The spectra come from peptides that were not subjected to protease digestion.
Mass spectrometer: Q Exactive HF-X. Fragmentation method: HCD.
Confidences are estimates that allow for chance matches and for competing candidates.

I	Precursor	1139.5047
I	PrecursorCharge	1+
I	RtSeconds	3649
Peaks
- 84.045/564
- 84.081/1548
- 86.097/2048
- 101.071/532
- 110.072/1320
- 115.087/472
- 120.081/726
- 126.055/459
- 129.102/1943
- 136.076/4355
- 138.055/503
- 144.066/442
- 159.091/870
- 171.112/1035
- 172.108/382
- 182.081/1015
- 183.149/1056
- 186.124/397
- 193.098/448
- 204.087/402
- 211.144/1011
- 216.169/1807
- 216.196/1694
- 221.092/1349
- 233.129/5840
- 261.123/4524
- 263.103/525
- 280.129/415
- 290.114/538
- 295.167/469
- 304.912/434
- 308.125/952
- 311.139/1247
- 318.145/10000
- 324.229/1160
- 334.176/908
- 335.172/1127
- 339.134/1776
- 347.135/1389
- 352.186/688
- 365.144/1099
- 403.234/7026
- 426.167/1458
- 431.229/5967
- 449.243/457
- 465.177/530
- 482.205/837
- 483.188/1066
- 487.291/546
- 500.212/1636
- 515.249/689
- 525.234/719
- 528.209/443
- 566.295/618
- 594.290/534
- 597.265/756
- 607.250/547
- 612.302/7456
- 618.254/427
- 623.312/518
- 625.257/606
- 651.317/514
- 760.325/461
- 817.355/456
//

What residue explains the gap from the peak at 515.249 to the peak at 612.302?
It works out to 97.053, which fits proline (P) (residue mass 97.053).

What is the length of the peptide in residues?
The peptide is 10 residues long.

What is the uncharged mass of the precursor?
1138.497 Da; that is (m/z − 1.00728) times 1.

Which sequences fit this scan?
GYSGYPYGLY
Reliability: 99%
Lower-ranked matches: -

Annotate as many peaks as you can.
86.097 [imm L/I], 136.076 [imm Y], 182.081 [y_1], 193.098 [a_2], 221.092 [b_2], 280.129 [a_3], 295.167 [y_2], 308.125 [b_3], 318.145 [GYP internal], 334.176 [y_3-18], 352.186 [y_3], 365.144 [b_4], 431.229 [PYGL internal], 500.212 [a_5], 515.249 [y_4], 528.209 [b_5], 597.265 [a_6], 607.250 [b_6-18], 612.302 [y_5], 625.257 [b_6]

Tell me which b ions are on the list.
b2, b3, b4, b5 and b6.